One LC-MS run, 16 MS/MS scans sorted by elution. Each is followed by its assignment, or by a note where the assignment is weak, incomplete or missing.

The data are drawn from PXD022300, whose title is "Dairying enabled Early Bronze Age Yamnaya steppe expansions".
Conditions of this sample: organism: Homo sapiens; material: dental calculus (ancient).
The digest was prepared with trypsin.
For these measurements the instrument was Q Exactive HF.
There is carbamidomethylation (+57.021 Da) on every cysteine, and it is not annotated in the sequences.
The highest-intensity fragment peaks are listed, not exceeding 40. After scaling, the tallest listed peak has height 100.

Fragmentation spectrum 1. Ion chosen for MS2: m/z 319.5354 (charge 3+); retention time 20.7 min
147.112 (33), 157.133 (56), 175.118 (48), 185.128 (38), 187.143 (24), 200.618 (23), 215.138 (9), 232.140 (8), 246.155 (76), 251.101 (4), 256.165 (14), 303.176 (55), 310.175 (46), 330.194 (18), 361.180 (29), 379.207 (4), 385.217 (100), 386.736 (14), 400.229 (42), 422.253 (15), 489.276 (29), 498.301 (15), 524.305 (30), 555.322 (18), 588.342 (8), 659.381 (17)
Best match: IALAVKN[+0.9840]AR
Confidence: confident, 99%
Alternative assignments: n/a
Formula: C42H77N13O12
Explained peaks: 246.16 is y2 | 157.13 is a2 | 175.12 is y1 | 185.13 is b2 | 489.28 is y4 | 361.18 is y3 | 330.19 is y6^2+ | 659.38 is y6 | 422.25 is y8^2+ | 386.74 is y7^2+ | 256.17 is internal ALA | 588.34 is y5

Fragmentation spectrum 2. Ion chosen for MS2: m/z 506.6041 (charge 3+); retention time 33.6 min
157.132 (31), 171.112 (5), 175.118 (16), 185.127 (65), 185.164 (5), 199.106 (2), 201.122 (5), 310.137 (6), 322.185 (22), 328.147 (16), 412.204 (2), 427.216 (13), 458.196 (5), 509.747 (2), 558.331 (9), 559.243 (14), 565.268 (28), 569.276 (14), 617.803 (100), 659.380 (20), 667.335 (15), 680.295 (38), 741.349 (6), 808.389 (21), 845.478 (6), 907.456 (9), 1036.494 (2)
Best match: IAVPTEVKN[+0.9840]NEFR
Confidence: confident, 98%
Alternative assignments: n/a
Formula: C67H108N18O22
Explained peaks: 617.80 is y10^2+ | 185.13 is b2 | 680.30 is y5 | 157.13 is a2 | 565.27 is y4 | 322.19 is y2 | 808.39 is y6 | 175.12 is y1 | 328.15 is internal PTE | 667.34 is y11^2+ | 569.28 is y9^2+ | 427.22 is internal VPTE | 907.46 is y7 | 310.14 is internal PTE-H2O | 171.11 is internal AV | 199.11 is internal PT | 509.75 is y8-H2O^2+ | 1036.49 is y8 | 412.20 is y10^3+

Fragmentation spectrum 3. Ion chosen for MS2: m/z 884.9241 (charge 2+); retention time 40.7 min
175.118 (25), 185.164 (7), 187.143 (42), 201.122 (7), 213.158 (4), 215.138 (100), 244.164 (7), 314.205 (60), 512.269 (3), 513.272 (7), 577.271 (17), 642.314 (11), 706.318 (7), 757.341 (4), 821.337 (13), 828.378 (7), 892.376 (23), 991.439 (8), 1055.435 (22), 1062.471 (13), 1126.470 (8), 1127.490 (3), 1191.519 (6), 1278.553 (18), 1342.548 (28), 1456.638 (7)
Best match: TLVISEAYAN[+0.9840]EGPTM[+15.9949]R
Confidence: fairly confident, 85%
Alternative assignments: TLVISEAYAN[+0.9840]EGP[+15.9949]TMR (doubtful, 10%)
Formula: C75H121N19O28S
Explained peaks (first sequence): 215.14 is b2 | 314.21 is b3 | 187.14 is a2 | 1342.55 is y12 | 175.12 is y1 | 892.38 is y8 | 1055.44 is y9 | 1278.55 is y12-CH4SO | 577.27 is y5 | 821.34 is y7 | 1062.47 is y10-CH4SO | 642.31 is y6-CH4SO | 991.44 is y9-CH4SO | 1126.47 is y10 | 185.16 is internal LV-CO | 201.12 is internal IS | 706.32 is y6 | 513.27 is y5-CH4SO | 828.38 is y8-CH4SO | 1191.52 is y11-CH4SO | 213.16 is internal LV | 757.34 is y7-CH4SO

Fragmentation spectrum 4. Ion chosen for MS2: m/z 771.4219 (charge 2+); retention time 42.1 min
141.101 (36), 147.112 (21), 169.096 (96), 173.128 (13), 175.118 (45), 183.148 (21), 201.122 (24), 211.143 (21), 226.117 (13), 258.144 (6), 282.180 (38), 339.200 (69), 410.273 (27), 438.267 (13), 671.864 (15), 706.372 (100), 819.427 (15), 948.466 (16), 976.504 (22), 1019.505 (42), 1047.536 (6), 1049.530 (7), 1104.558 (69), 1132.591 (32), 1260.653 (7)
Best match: PALGVGAGNVPAYVEK
Confidence: confident, 99%
Alternative assignments: n/a
Formula: C70H112N18O21
Explained peaks: 706.37 is y6 | 169.10 is b2 | 1104.56 is y11 | 339.20 is b4 | 282.18 is b3 | 141.10 is a2 | 410.27 is a5 | 976.50 is y9 | 147.11 is y1 | 819.43 is b10-NH3 | 438.27 is b5 | 1260.65 is y13 | 1047.54 is y10 | 258.14 is y2-H2O

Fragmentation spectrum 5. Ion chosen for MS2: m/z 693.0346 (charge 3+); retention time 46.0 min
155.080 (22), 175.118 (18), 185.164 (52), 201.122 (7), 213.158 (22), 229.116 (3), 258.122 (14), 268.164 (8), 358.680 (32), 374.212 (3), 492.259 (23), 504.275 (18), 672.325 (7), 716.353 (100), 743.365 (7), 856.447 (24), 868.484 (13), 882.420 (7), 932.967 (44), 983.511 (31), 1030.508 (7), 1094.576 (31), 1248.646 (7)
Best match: VIAQ[+0.9840]LRGEPEPGLPDVTER
Confidence: fairly confident, 85%
Alternative assignments: other (doubtful, 15%)
Formula: C90H149N25O31
Explained peaks: 716.35 is y6 | 185.16 is a2 | 932.97 is y17^2+ | 358.68 is y6^2+ | 983.51 is y9 | 1094.58 is b10 | 492.26 is y9^2+ | 213.16 is b2 | 155.08 is internal PG | 504.28 is y4 | 175.12 is y1 | 868.48 is b8 | 268.16 is internal PGL | 1248.65 is b12 | 201.12 is internal VT

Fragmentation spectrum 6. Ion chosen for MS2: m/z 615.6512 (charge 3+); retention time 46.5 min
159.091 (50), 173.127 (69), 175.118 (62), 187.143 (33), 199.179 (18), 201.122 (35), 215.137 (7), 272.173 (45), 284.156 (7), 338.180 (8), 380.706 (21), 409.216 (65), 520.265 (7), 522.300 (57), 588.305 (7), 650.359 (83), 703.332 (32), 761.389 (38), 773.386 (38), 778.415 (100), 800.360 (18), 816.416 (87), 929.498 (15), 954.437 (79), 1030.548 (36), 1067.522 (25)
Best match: WLDRN[+0.9840]GGPGIQQLAYR
Confidence: fairly confident, 90%
Alternative assignments: n/a
Formula: C82H125N25O24
Explained peaks: 778.42 is y6 | 650.36 is y5 | 954.44 is b9 | 409.22 is y3 | 175.12 is y1 | 522.30 is y4 | 159.09 is Imm-W | 272.17 is a2 | 761.39 is y6-NH3 | 773.39 is y14^2+ | 1067.52 is b10 | 800.36 is b7 | 338.18 is y2

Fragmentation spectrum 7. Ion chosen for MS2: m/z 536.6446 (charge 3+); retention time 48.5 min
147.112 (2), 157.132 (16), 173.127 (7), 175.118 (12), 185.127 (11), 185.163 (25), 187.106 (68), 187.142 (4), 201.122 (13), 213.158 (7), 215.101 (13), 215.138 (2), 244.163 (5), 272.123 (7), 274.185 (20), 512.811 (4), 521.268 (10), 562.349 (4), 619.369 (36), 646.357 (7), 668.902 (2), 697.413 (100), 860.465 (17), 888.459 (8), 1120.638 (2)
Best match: DVGVNVLVVRPGQ[+0.9840]VR
Confidence: fairly confident, 90%
Alternative assignments: n/a
Formula: C70H122N22O21
Explained peaks: 697.41 is y13^2+ | 187.11 is a2 | 619.37 is y11^2+ | 185.16 is internal VL-CO | 274.19 is y2 | 215.10 is b2 | 175.12 is y1 | 272.12 is b3 | 213.16 is internal VL | 562.35 is y10^2+ | 512.81 is y9^2+ | 668.90 is y12^2+

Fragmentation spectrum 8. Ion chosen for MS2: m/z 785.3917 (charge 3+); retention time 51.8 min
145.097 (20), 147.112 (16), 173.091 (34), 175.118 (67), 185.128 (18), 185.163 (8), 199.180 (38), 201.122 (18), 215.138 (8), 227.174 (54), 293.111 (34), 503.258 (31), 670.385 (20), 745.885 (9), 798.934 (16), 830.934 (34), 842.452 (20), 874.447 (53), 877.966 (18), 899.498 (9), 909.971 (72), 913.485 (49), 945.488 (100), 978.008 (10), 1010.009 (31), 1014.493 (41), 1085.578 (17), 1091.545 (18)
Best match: TAYEAASGIIAVSN[+0.9840]GM[+15.9949]REDILR
Confidence: fairly confident, 85%
Alternative assignments: other (doubtful, 15%)
Formula: C99H164N28O36S
Explained peaks: 945.49 is y18^2+ | 909.97 is y17^2+ | 175.12 is y1 | 227.17 is internal II | 874.45 is y16^2+ | 913.49 is y18-CH4SO^2+ | 199.18 is internal II-CO | 830.93 is y15^2+ | 293.11 is internal YE | 173.09 is b2 | 503.26 is y8^2+ | 1010.01 is y19^2+ | 842.45 is y16-CH4SO^2+ | 145.10 is a2 | 185.13 is internal IA | 877.97 is y17-CH4SO^2+ | 1091.55 is y20^2+ | 798.93 is y15-CH4SO^2+ | 978.01 is y19-CH4SO^2+ | 745.89 is y13^2+

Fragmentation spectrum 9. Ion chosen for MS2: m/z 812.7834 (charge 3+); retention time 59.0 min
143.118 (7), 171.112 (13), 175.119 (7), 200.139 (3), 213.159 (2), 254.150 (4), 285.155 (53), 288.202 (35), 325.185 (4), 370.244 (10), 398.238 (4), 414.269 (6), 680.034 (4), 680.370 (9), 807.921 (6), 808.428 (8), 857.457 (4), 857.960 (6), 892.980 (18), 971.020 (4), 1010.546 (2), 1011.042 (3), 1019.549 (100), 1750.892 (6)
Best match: GINLPGVAVSVPALSEKDREDLR isolated at M+1
Confidence: fairly confident, 90%
Alternative assignments: n/a
Formula: C105H179N31O35
Explained peaks: 1019.55 is y19^2+ | 285.16 is b3 | 288.20 is y2 | 892.98 is y16^2+ | 171.11 is b2 | 370.24 is a4 | 808.43 is y14^2+ isotope | 143.12 is a2 | 175.12 is y1 | 807.92 is y14^2+ | 857.96 is y15^2+ isotope | 971.02 is y18^2+ | 398.24 is b4 | 857.46 is y15^2+ | 254.15 is internal PGV | 325.19 is internal NLP | 1011.04 is y19-NH3^2+ | 1010.55 is y19-H2O^2+

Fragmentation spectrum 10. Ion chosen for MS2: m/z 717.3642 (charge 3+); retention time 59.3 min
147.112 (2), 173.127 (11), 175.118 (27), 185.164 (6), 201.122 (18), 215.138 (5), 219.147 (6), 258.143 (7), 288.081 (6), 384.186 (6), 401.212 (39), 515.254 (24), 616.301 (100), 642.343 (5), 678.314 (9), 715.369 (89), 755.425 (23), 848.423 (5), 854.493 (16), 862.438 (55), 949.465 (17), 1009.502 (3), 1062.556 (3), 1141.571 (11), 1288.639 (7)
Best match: IGDKVQ[+0.9840]LVGDDFFVTNPER
Confidence: tentative, 45%
Alternative assignments: IGDKVQ[+0.9840]IVGDDFFVTNPER (tentative, 45%)
Explained peaks (first sequence): 616.30 is y5 | 715.37 is y6 | 862.44 is y7 | 401.21 is y3 | 175.12 is y1 | 515.25 is y4 | 755.43 is b7 | 201.12 is internal VT | 854.49 is b8 | 1141.57 is b11 | 173.13 is internal VT-CO | 1288.64 is b12 | 258.14 is a3 | 288.08 is internal GDD | 384.19 is y3-NH3 | 642.34 is b6 | 1009.50 is y8

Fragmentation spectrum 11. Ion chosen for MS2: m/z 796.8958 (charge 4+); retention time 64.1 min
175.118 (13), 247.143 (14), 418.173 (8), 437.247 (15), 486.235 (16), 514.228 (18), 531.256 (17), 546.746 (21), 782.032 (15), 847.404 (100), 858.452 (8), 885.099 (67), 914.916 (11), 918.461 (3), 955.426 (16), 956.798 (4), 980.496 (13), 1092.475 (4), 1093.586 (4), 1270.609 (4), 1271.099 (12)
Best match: LGM[+15.9949]NVIPVPFRDAYAFGGGLHCATADVYR isolated at M+1
Confidence: fairly confident, 90%
Alternative assignments: n/a
Formula: C143H215N39O40S2
Explained peaks: 847.40 is y23^3+ | 885.10 is y24^3+ | 546.75 is y9^2+ | 514.23 is b5-NH3 | 531.26 is b5 | 955.43 is y8 | 782.03 is y21^3+ | 437.25 is y3 | 175.12 is y1 | 914.92 is y17^2+ | 418.17 is internal GM[+15.9949]NV | 1270.61 is y23^2+ | 1092.48 is y9

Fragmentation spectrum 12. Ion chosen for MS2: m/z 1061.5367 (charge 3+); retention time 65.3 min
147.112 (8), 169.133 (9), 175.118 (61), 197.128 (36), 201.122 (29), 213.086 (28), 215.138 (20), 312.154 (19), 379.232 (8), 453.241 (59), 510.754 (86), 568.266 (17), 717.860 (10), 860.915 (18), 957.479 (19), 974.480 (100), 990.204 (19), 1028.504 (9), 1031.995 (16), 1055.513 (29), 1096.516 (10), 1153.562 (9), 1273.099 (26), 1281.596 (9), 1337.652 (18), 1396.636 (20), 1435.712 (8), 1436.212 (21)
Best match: VPDPVLQQLEDPTSLDVTVN[+0.9840]DCFRPVAR isolated at M+1
Confidence: fairly confident, 90%
Alternative assignments: n/a
Formula: C138H221N37O47S
Explained peaks: 974.48 is y17^2+ | 510.75 is y8^2+ | 175.12 is y1 | 453.24 is y7^2+ | 197.13 is b2 | 1055.51 is p-NH3^3+ | 201.12 is internal SL | 213.09 is internal PD | 1436.21 is y25^2+ isotope | 312.15 is b3 | 957.48 is y25^3+ | 1337.65 is y23^2+ | 568.27 is y9^2+ | 1032.00 is y18^2+ | 717.86 is y12^2+ | 1096.52 is y19^2+ | 169.13 is a2 | 1435.71 is y25^2+

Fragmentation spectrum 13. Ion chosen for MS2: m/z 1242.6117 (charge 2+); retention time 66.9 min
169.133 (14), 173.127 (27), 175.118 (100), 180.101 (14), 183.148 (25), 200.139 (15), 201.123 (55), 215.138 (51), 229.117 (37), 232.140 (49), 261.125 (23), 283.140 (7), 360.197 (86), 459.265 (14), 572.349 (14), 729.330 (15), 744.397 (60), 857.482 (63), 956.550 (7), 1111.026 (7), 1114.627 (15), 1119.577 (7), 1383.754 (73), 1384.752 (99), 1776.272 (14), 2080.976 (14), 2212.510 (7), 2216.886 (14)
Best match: LM[+15.9949]FYGN[+0.9840]GAGGNPTASAVLGDIVGAGR isolated at M+2
Confidence: leaning, 70%
Alternative assignments: LM[+15.9949]FYGNGAGGN[+0.9840]PTASAVLGDIVGAGR isolated at M+2 (doubtful, 15%); other (doubtful, 15%)
Explained peaks (first sequence): 175.12 is y1 | 1384.75 is y15 isotope | 360.20 is y4 | 1383.75 is y15 | 857.48 is y9 | 744.40 is y8 | 201.12 is internal DI-CO | 232.14 is y2 | 229.12 is internal DI | 261.13 is b2 | 1114.63 is y12 | 572.35 is y6 | 459.27 is y5 | 956.55 is y10

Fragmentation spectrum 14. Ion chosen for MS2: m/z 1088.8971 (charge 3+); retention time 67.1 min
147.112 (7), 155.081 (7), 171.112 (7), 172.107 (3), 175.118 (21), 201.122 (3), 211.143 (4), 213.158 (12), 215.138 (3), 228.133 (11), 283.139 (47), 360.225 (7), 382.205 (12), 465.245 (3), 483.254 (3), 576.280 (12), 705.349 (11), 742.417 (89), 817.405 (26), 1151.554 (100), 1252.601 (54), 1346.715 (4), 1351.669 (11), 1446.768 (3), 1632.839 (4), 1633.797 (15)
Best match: TGFATNLLASGGIEALNPGQVTPGTEEFTTAAK isolated at M+1
Confidence: tentative, 55%
Alternative assignments: other (tentative, 45%)
Explained peaks: 1151.55 is y11 | 1252.60 is y12 | 283.14 is internal PGQ | 817.41 is y16^2+ | 1633.80 is y16 | 576.28 is y11^2+ | 382.21 is internal LNPG | 1351.67 is y13 | 228.13 is internal NL | 705.35 is b7 | 147.11 is y1 | 155.08 is internal PG | 171.11 is internal GI | 483.25 is internal PGQVT | 201.12 is y2-NH3

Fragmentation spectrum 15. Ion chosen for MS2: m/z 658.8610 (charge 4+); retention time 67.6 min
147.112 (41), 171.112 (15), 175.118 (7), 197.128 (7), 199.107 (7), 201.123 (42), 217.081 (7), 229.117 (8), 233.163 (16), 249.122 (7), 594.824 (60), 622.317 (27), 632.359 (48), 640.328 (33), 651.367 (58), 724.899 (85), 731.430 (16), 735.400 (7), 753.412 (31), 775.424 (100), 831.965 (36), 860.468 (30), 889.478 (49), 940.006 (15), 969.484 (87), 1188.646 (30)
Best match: VPTPTGSLTDLTFIAEKEVSVEAVK isolated at M+1
Confidence: confident, 98%
Alternative assignments: n/a
Formula: C118H195N27O40
Explained peaks: 775.42 is y14^2+ | 969.48 is b10 | 724.90 is y13^2+ | 594.82 is y11^2+ | 651.37 is y12^2+ | 889.48 is y16^2+ | 632.36 is y6 | 201.12 is internal SL | 147.11 is y1 | 831.97 is y15^2+ | 640.33 is b7 | 753.41 is b8 | 860.47 is y8 | 1188.65 is y11 | 622.32 is b7-H2O | 731.43 is y7 | 940.01 is y17^2+ | 171.11 is internal AV | 229.12 is internal DL | 197.13 is b2 | 199.11 is internal PT | 249.12 is internal TF | 217.08 is internal TD | 735.40 is b8-H2O

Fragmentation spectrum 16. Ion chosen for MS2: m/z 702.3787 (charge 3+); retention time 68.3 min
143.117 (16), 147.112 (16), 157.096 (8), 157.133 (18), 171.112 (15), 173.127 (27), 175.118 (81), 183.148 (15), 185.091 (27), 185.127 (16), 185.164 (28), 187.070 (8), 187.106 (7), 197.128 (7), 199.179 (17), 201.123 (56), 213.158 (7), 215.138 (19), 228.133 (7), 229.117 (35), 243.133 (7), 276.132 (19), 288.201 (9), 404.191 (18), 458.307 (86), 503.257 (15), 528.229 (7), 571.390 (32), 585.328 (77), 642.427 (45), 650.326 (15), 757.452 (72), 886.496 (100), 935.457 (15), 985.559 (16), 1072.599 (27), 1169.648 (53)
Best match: FQQVFVGEPSVEDAIGILR isolated at M+1
Confidence: confident, 99%
Alternative assignments: n/a
Formula: C96H150N24O29
Explained peaks: 886.50 is y8 | 458.31 is y4 | 175.12 is y1 | 585.33 is y11^2+ | 757.45 is y7 | 201.12 is internal VE-CO | 1169.65 is y11 | 642.43 is y6 | 229.12 is internal VE | 571.39 is y5 | 185.09 is internal PS | 1072.60 is y10 | 276.13 is b2 | 404.19 is b3 | 157.13 is internal AI-CO | 143.12 is internal IG-CO | 185.13 is internal AI | 985.56 is y9 | 650.33 is b5 | 503.26 is b4 | 935.46 is b8 | 171.11 is internal IG | 288.20 is y2 | 187.07 is internal GE | 157.10 is internal VG | 228.13 is internal QV | 528.23 is internal PSVED | 187.11 is internal SV